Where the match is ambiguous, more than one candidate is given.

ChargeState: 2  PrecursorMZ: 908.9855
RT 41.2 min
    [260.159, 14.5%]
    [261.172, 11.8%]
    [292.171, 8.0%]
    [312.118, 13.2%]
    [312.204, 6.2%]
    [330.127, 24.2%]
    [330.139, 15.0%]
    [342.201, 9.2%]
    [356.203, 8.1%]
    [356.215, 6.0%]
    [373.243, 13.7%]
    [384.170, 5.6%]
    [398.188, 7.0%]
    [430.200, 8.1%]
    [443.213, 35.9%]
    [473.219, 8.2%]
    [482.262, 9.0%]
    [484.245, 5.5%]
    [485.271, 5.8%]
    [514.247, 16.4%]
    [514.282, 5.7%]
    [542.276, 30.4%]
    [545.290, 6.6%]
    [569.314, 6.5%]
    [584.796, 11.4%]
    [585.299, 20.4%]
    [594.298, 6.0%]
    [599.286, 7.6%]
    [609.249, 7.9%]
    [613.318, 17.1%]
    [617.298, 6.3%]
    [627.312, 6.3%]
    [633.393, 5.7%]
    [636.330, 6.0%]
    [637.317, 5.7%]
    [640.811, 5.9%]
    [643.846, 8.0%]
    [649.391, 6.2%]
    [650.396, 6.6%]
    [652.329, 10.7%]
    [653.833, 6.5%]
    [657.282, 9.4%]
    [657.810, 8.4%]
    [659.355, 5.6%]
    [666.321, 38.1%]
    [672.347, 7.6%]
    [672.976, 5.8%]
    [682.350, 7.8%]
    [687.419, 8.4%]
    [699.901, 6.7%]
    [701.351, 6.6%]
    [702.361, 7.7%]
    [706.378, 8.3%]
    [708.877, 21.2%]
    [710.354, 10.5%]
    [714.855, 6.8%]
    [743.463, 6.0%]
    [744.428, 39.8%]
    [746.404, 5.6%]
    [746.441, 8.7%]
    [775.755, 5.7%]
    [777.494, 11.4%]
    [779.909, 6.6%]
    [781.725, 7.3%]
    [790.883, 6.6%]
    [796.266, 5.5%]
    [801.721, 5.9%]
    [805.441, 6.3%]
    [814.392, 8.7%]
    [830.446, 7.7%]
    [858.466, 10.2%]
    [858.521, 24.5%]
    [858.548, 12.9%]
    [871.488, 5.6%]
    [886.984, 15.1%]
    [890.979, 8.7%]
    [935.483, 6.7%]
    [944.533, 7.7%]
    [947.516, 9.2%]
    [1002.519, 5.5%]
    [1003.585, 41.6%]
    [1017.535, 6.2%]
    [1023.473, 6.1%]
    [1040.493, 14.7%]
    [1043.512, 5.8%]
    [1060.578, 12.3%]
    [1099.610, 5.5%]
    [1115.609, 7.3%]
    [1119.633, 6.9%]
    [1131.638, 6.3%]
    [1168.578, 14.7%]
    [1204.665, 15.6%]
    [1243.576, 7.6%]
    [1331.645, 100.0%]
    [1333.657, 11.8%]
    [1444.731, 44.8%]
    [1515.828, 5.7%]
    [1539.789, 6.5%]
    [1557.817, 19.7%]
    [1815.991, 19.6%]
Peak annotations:
  260.159 y(2)
  373.243 y(3)
  649.391 y(5)
  777.494 y(6)
  1003.585 y(8)
  1204.665 y(10)
  744.428 y(13)^2+
  330.127 b(3)
  443.213 b(4)
  542.276 b(5)
  613.318 b(6)
  814.392 b(8)
  1040.493 b(10)
  1168.578 b(11)
  584.796 b(11)^2+
  1331.645 b(12)
  666.321 b(12)^2+
  1444.731 b(13)
  1557.817 b(14)
  356.215 y(3)-17
  1099.610 y(9)-18
  312.118 b(3)-18
  682.350 b(7)-18
  1023.473 b(10)-17
  657.810 b(12)-17^2+
  1539.789 b(14)-18
  514.282 a(5)
  342.201 int EIV
Likeliest peptide: AEEIVASNPEKYLLLQ
Chance of being right: 0.99
Formula: C82H133N19O27
Calculated mass: 1815.9618 Da
Mass error: -3.0 ppm
Intensity explained: 48%
Bonds covered: 10 of 15
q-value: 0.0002
Source protein: Cysteine synthase A (cysK, P0ABK6)
Protein positions: 127-142
Termini: one end was not made by the enzyme
Residues the ladder does not order: A1-E3, S7-N8, P9-E10, L15-Q16

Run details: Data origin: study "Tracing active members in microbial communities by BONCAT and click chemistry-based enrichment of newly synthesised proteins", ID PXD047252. The study covers Saccharomyces cerevisiae and Escherichia coli str. K-12 substr. W3110. Digestion was done with trypsin. MS used: Bruker Daltonics timsTOF series.